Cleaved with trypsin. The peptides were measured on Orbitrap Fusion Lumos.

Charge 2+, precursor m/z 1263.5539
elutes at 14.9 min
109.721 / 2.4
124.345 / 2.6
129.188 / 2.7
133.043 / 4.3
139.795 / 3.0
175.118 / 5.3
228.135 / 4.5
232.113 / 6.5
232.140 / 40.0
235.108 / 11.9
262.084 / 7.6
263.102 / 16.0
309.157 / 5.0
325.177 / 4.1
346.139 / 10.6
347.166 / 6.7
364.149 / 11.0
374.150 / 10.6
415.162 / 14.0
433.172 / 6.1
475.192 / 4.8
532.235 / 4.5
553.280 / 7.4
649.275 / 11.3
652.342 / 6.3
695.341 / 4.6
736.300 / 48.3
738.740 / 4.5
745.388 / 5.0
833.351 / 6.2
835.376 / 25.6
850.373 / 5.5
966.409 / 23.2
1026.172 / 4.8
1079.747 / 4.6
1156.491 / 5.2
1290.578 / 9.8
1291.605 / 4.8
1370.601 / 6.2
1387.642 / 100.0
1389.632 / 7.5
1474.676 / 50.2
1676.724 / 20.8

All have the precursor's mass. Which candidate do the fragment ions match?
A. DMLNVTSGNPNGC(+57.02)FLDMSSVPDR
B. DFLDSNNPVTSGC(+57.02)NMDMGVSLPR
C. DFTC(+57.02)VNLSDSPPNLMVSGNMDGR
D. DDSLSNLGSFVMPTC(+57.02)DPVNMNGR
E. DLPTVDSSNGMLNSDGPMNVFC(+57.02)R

It is C, DFTC(+57.02)VNLSDSPPNLMVSGNMDGR. Number of matched b and y ions: 1 for A, 2 for B, 14 for C, 2 for D and 2 for E.

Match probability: 99%
Explained peaks: 133.043 (Imm-C(cam)); 175.118 (y_1); 228.135 (int NL); 232.140 (y_2); 235.108 (a_2); 262.084 (int TC(+57.02)); 263.102 (b_2); 309.157 (int PPN); 346.139 (b_3-H2O); 347.166 (y_3); 364.149 (b_3); 374.150 (int C(+57.02)VN); 475.192 (int TC(+57.02)VN); 553.280 (int PPNLM); 649.275 (y_6); 652.342 (int PPNLMV); 736.300 (y_7); 833.351 (b_7-NH3); 835.376 (y_8); 850.373 (b_7); 966.409 (y_9); 1290.578 (y_12); 1370.601 (y_13-NH3); 1387.642 (y_13); 1474.676 (y_14); 1676.724 (y_16)